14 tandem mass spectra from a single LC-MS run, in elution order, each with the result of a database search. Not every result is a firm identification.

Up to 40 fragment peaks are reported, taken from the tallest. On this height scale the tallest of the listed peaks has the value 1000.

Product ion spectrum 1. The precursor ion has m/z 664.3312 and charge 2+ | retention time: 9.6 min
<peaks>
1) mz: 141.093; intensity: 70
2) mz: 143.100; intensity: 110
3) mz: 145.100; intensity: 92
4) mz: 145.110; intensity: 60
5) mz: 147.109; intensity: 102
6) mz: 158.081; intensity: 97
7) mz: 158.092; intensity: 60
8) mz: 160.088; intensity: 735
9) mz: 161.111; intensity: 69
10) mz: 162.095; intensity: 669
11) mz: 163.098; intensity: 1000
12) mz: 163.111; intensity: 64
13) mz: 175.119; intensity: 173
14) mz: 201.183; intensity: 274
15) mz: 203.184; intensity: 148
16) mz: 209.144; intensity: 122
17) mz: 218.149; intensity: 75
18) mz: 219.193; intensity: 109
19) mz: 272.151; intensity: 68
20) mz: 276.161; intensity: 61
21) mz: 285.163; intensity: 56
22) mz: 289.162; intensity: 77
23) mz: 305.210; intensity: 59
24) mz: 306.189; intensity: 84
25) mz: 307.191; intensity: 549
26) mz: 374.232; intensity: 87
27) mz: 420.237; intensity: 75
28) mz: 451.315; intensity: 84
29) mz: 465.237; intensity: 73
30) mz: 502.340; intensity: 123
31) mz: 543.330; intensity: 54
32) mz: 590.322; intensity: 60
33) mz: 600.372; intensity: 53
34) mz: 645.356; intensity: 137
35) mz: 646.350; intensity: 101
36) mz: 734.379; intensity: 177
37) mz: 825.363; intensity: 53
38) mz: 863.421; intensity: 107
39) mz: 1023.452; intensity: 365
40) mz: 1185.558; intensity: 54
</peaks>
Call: [+304.2054]-C[+57.0215]EGSSVQTR (0.90)
Assignments: y1 = 175.12; y2 = 276.16; y5 = 590.32; y7 = 734.38; y8 = 863.42; b1 = 465.24; b5 = 825.36; y1-17 = 158.09; intact tag = 305.21

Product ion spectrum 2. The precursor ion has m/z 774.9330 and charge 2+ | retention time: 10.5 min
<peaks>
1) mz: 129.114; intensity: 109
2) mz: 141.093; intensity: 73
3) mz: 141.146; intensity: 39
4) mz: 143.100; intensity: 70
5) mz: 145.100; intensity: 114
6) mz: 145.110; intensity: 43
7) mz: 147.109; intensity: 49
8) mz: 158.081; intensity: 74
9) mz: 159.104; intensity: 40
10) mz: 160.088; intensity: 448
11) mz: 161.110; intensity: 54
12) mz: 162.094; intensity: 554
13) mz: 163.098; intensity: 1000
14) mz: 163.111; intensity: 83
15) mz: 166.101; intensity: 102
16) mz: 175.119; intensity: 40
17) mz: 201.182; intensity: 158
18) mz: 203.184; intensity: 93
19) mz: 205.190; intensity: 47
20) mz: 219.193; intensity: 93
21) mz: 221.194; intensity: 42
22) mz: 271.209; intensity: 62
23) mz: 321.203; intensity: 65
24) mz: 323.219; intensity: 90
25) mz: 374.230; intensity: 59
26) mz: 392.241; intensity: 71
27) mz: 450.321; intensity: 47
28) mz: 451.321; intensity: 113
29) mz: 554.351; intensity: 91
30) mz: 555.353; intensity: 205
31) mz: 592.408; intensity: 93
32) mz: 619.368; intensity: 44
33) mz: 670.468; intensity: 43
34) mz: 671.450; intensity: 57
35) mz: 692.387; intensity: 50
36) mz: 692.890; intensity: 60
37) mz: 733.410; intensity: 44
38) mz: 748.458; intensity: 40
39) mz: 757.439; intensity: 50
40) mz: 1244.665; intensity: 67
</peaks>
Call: [+304.2054]-SVQNHNNK[+304.2054] (0.90)
Assignments: y1 = 451.32; b1 = 392.24; b3 = 619.37; b4 = 733.41

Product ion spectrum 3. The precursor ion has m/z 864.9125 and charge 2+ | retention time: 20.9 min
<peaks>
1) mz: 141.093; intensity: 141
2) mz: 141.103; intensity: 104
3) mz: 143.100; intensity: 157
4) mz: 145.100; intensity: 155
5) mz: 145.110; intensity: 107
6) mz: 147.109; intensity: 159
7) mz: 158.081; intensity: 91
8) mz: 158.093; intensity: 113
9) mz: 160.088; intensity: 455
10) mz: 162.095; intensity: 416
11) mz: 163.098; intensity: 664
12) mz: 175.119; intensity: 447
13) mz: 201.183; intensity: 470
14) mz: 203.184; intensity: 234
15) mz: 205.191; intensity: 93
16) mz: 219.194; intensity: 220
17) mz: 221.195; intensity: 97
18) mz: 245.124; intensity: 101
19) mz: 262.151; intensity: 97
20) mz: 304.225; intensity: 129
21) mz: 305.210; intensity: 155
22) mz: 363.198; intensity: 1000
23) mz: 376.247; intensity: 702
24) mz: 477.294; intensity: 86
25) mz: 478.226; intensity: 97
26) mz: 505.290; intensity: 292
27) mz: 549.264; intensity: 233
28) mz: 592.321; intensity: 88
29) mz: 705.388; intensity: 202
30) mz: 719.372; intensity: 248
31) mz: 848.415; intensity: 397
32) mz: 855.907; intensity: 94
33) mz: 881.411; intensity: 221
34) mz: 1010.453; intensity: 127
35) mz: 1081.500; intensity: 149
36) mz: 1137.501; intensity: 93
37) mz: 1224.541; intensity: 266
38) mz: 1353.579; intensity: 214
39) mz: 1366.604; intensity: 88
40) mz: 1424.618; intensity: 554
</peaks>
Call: [+304.2054]-AESSSDEAVADTSR (0.99)
Assignments: y1 = 175.12; y2 = 262.15; y3 = 363.20; y4 = 478.23; y5 = 549.26; y7 = 719.37; y8 = 848.42; y11 = 1137.50; y12 = 1224.54; y13 = 1353.58; b1 = 376.25; b2 = 505.29; b3 = 592.32; b6 = 881.41; b7 = 1010.45; b8 = 1081.50; b11 = 1366.60; y1-17 = 158.09; y2-17 = 245.12; a2 = 477.29; prec-18^2 = 855.91

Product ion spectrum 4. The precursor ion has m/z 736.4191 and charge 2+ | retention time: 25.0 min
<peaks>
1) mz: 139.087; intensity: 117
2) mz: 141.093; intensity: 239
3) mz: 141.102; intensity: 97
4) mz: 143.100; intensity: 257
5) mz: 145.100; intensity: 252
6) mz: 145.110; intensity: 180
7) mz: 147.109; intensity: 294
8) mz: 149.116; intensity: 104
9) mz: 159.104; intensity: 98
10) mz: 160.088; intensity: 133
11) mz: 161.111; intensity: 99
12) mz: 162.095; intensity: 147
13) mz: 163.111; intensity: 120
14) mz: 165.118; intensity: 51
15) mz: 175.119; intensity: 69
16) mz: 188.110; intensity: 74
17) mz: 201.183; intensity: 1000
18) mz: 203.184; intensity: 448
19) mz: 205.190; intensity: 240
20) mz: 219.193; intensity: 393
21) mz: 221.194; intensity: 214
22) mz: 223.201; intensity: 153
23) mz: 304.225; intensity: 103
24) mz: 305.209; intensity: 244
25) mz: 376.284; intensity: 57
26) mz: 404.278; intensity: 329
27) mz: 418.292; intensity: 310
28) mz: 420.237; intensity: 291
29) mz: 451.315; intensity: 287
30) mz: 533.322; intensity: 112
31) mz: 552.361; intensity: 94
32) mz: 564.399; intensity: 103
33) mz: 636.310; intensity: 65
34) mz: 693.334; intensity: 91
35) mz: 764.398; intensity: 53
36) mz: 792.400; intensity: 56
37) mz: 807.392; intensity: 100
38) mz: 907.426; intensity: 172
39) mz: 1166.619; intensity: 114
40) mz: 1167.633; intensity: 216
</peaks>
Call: [+304.2054]-VEGGC[+57.0215]ITK[+304.2054] (0.85)
Assignments: y1 = 451.32; y2 = 552.36; b1 = 404.28; b2 = 533.32; b5 = 807.39; a1 = 376.28; intact tag = 305.21
Probably co-isolated: [+304.2054]-DSEGVDIK[+304.2054] [z=2] - y2 = 564.40; b3 = 636.31; b4 = 693.33; b5 = 792.40; b6 = 907.43

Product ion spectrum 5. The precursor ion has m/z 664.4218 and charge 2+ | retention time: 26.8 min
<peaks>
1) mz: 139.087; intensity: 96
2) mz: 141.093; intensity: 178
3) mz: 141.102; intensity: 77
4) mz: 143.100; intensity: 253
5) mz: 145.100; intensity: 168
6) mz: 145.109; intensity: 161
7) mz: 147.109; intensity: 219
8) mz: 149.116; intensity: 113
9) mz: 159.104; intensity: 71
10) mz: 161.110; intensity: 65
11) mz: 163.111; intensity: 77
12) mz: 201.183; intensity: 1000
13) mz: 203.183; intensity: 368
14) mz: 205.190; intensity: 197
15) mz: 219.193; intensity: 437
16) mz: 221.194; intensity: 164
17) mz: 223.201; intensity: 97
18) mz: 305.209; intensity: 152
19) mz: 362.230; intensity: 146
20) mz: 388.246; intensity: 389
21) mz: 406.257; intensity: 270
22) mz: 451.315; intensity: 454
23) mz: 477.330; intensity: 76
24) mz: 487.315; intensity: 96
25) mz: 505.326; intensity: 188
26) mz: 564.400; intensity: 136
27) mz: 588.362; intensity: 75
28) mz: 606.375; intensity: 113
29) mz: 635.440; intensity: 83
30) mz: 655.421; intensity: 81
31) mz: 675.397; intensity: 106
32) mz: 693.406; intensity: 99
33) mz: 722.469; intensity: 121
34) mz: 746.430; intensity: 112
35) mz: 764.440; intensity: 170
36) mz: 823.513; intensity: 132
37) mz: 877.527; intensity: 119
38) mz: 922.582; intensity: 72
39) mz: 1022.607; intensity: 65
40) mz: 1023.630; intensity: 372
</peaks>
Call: [+304.2054]-TVTSALK[+304.2054] (0.99)
Assignments: y1 = 451.32; y2 = 564.40; y3 = 635.44; y4 = 722.47; y5 = 823.51; y6 = 922.58; b1 = 406.26; b2 = 505.33; b3 = 606.38; b4 = 693.41; b5 = 764.44; b6 = 877.53; b2-18 = 487.32; b3-18 = 588.36; b4-18 = 675.40; b5-18 = 746.43; a2 = 477.33; prec-18^2 = 655.42; intact tag = 305.21

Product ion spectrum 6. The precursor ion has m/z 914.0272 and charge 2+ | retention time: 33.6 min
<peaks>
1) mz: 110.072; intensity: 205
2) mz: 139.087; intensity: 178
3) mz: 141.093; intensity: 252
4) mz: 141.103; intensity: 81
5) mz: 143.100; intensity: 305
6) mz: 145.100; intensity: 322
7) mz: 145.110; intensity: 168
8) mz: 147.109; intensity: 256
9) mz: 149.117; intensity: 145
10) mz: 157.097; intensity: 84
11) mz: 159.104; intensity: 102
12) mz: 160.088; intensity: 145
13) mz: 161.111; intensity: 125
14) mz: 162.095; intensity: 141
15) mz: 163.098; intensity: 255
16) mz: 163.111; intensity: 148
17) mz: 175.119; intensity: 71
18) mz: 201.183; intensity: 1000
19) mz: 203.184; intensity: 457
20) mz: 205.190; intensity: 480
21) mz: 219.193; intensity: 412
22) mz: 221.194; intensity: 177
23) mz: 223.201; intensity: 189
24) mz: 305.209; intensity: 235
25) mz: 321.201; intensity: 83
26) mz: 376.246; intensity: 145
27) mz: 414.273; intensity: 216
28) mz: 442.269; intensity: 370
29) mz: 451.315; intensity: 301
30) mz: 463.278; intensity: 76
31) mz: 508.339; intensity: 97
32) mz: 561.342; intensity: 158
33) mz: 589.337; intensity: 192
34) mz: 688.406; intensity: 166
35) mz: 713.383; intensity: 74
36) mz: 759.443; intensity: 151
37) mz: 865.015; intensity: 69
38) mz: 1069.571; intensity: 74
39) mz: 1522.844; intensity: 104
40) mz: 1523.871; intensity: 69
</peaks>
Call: [+304.2054]-HFVALSTNTTK[+304.2054] (0.99)
Assignments: y1 = 451.32; b1 = 442.27; b2 = 589.34; b3 = 688.41; b4 = 759.44; a1 = 414.27; a2 = 561.34; imm H = 110.07; intact tag = 305.21

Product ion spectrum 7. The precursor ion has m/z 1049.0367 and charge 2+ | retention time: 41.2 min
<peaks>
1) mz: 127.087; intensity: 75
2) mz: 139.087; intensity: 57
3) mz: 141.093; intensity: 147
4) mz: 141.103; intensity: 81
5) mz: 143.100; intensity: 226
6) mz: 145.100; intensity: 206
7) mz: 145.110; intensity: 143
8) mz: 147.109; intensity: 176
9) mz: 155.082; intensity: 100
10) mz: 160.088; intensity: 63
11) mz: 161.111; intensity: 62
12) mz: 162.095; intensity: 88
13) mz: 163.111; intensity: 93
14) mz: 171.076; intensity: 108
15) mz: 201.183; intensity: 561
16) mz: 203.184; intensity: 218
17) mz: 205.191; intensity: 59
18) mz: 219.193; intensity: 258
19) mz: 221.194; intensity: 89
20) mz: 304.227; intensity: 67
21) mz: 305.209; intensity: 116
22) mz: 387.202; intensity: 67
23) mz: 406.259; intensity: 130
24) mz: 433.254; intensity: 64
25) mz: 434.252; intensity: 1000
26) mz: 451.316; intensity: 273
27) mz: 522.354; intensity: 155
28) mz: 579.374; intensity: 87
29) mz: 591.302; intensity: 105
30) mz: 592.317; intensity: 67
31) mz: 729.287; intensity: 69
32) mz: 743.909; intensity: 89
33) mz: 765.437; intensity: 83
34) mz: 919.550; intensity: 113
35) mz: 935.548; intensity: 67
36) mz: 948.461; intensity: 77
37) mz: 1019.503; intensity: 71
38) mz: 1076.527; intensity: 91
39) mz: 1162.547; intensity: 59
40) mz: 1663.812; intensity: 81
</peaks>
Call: [+304.2054]-EPC[+57.0215]GGLEDAVNEAK[+304.2054] (0.90)
Assignments: y1 = 451.32; y2 = 522.35; y4 = 765.44; y6 = 935.55; y13 = 1663.81; b1 = 434.25; b8 = 1162.55; a1 = 406.26; intact tag = 305.21

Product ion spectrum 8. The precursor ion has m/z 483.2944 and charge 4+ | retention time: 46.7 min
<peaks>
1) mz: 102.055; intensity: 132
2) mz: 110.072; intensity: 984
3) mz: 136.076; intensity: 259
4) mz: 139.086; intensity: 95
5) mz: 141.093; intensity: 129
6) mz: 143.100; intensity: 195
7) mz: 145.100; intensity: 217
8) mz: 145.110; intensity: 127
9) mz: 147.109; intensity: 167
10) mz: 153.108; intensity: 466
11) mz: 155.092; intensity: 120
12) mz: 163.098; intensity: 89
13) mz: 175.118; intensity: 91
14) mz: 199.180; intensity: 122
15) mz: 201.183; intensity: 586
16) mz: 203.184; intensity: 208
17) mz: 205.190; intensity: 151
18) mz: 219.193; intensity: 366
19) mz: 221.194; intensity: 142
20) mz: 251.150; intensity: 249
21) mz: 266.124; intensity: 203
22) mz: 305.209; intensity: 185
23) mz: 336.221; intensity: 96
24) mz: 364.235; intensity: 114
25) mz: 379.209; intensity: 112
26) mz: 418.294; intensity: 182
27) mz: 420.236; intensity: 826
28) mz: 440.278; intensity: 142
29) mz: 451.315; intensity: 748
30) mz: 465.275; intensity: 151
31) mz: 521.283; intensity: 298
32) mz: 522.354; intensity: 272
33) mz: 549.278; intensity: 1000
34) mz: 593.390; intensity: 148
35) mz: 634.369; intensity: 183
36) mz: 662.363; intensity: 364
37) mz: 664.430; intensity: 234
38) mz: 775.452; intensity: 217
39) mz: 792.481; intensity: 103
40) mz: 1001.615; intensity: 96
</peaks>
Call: [+304.2054]-DEILLLHQAAAK[+304.2054] (0.99)
Assignments: y1 = 451.32; y2 = 522.35; y3 = 593.39; y4 = 664.43; y5 = 792.48; y6^2 = 465.28; b1 = 420.24; b2 = 549.28; b3 = 662.36; b4 = 775.45; b6 = 1001.62; a2 = 521.28; a3 = 634.37; LH internal = 251.15; HQ internal = 266.12; LLH internal = 364.24; LHQ internal = 379.21; imm E = 102.06; imm H = 110.07; intact tag = 305.21

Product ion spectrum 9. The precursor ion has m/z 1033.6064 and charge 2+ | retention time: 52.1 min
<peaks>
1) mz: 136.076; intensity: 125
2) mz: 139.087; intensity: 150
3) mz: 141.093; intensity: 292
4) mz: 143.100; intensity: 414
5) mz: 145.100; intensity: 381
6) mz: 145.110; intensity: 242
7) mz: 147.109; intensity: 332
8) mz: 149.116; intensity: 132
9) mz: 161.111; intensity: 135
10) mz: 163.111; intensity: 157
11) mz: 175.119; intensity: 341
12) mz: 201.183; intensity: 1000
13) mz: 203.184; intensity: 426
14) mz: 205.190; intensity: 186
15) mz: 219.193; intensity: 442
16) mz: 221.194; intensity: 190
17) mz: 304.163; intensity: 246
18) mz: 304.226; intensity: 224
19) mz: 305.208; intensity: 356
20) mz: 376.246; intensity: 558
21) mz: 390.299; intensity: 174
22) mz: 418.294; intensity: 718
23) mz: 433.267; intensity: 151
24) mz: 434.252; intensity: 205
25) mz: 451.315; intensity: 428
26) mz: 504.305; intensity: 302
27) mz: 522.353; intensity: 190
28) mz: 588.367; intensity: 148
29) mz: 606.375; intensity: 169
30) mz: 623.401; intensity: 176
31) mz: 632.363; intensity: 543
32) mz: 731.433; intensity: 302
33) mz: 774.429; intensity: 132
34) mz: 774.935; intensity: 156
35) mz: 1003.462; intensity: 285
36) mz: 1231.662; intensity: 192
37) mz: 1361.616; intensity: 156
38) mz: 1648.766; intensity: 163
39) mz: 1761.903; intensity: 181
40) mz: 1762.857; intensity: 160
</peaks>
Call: [+304.2054]-AQQVSQGLDVLTAK[+304.2054] (0.99)
Assignments: y1 = 451.32; y2 = 522.35; y3 = 623.40; b1 = 376.25; b2 = 504.31; b3 = 632.36; b4 = 731.43; b9 = 1231.66; y3-17 = 606.38

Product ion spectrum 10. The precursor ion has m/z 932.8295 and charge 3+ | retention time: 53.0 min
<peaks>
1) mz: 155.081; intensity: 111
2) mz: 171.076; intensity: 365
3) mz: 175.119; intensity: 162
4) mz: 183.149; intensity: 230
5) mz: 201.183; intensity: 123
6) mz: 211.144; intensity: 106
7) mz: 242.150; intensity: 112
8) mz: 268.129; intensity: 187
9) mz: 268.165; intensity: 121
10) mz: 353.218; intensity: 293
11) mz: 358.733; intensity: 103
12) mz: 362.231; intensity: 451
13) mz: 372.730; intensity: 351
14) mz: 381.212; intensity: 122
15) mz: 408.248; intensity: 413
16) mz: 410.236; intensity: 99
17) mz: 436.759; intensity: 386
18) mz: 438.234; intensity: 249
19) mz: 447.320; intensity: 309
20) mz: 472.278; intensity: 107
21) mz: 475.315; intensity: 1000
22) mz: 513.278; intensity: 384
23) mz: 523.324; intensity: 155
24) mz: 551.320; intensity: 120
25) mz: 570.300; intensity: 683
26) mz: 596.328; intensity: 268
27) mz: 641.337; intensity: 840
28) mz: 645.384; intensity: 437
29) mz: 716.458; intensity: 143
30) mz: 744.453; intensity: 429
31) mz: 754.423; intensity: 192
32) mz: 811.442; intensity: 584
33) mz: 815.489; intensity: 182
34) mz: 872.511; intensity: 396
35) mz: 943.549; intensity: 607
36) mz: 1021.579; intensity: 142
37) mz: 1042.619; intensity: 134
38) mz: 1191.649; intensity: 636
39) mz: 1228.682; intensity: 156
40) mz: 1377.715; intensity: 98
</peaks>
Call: [+304.2054]-SPVGVQPILNEHTFC[+57.0215]AGM[+15.9949]SK[+304.2054] (0.60)
Assignments: b4 = 645.38; b5 = 744.45; b6 = 872.51; a5 = 716.46

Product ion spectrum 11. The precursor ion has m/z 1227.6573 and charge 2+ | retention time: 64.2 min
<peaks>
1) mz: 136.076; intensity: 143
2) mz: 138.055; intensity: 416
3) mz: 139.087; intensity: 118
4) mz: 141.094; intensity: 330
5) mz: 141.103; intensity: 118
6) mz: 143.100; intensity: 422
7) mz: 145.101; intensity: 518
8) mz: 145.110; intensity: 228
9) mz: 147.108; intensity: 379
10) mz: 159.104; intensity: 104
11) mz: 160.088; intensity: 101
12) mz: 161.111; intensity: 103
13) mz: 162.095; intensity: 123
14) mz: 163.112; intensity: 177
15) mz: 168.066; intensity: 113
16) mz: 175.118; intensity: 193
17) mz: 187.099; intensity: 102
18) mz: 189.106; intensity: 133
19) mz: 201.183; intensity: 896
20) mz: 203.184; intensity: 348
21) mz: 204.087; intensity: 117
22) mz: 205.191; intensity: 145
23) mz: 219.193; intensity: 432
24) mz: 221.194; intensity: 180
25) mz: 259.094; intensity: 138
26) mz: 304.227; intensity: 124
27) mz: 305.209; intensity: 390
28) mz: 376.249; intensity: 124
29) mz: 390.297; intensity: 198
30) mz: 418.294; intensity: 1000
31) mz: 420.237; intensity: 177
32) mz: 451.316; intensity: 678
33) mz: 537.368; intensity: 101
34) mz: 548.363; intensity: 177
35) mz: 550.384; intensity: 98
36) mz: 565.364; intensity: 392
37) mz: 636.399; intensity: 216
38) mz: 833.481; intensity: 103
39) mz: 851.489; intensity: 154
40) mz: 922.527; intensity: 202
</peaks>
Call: [+304.2054]-IFASQASGFSDALTGM[+15.9949]VK[+304.2054] (0.90)
Assignments: y1 = 451.32; y2 = 550.38; b1 = 418.29; b2 = 565.36; b3 = 636.40; b5 = 851.49; b6 = 922.53; b5-18 = 833.48; a1 = 390.30; a2 = 537.37; intact tag = 305.21

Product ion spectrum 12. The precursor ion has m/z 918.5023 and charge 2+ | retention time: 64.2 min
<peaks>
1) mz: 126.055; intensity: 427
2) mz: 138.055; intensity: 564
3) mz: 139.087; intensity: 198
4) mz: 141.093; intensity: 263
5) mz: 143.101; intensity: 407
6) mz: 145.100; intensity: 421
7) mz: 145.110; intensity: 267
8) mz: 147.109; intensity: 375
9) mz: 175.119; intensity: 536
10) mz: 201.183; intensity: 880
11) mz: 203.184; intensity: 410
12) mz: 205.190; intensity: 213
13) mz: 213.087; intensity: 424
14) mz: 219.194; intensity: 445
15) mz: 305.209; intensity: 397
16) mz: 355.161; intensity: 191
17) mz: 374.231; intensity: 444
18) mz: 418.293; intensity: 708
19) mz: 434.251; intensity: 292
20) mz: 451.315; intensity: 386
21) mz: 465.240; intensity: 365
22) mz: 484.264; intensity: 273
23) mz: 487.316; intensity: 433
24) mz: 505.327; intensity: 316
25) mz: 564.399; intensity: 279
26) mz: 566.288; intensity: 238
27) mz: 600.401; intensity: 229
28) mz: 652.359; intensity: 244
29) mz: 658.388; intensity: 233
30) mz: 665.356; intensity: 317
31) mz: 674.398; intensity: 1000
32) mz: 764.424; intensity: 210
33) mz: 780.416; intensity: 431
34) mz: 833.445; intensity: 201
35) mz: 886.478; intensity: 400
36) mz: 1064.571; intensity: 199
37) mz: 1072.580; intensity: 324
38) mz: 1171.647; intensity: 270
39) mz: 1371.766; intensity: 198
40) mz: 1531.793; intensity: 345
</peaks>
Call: [+304.2054]-C[+57.0215]TVVSVPDSLLWR (0.99)
Assignments: y1 = 175.12; y5 = 674.40; y7 = 886.48; y9 = 1072.58; y10 = 1171.65; y12 = 1371.77; b1 = 465.24; b2 = 566.29; b3 = 665.36; b4 = 764.42; y8-18^2 = 484.26; b5-18 = 833.45

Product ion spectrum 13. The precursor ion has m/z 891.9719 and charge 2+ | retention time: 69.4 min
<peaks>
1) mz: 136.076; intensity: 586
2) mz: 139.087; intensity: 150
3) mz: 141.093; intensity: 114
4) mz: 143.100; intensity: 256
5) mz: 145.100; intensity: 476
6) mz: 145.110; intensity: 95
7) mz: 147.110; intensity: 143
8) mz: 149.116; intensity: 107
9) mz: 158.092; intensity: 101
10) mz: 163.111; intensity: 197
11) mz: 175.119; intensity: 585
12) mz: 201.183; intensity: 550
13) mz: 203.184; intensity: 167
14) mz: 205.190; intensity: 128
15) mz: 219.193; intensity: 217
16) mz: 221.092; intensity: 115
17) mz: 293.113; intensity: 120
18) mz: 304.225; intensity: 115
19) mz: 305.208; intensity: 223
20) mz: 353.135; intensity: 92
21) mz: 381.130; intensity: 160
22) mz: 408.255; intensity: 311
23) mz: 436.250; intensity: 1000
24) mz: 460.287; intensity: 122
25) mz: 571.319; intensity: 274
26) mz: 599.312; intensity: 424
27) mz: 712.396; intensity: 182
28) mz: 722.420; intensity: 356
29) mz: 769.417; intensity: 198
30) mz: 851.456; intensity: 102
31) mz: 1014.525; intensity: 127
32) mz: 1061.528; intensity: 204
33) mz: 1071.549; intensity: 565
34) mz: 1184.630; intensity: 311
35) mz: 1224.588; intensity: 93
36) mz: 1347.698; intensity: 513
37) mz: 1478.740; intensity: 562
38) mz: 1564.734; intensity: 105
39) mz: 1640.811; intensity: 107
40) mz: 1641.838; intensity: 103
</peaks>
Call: [+304.2054]-MYLGYEYVTAIR (0.99)
Assignments: y1 = 175.12; y4 = 460.29; y6 = 722.42; y7 = 851.46; y8 = 1014.53; y9 = 1071.55; y10 = 1184.63; y11 = 1347.70; b1 = 436.25; b2 = 599.31; b3 = 712.40; b4 = 769.42; b6 = 1061.53; b7 = 1224.59; y1-17 = 158.09; a1 = 408.26; a2 = 571.32; GY internal = 221.09; YE internal = 293.11; imm Y = 136.08

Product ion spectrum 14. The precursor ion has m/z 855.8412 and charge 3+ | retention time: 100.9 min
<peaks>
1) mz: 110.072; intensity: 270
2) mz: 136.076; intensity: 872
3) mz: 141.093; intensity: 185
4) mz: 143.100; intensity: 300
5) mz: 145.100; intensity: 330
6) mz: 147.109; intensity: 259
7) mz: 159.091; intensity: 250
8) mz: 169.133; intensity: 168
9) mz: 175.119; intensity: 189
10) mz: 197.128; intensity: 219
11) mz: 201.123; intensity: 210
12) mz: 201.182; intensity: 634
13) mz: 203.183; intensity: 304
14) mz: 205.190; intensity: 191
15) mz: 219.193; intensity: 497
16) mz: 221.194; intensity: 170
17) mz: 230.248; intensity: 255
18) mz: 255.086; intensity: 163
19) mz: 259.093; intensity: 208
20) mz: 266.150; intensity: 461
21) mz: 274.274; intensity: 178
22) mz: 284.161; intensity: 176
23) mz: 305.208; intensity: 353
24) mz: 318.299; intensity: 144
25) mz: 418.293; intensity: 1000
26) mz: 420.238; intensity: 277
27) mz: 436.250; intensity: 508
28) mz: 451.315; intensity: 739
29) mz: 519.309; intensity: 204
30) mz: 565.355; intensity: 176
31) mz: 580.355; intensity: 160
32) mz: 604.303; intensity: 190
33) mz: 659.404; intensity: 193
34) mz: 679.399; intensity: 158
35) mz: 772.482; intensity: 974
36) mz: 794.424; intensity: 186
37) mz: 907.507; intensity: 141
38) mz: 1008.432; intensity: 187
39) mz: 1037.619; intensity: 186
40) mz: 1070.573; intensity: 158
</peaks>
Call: [+304.2054]-LPSGLPVSLLTLYLDNNK[+304.2054] (0.99)
Assignments: y1 = 451.32; y2 = 565.36; y3 = 679.40; y4 = 794.42; y5 = 907.51; y6 = 1070.57; b1 = 418.29; b4 = 659.40; b5 = 772.48; b8-18 = 1037.62; PVS-18 internal = 266.15; PVS internal = 284.16; imm Y = 136.08; intact tag = 305.21

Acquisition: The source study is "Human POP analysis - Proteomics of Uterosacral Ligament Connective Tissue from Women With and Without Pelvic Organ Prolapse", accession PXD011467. The sample is from Homo sapiens. Peptides were produced with trypsin as the protease. What were the spectra measured on? Q Exactive.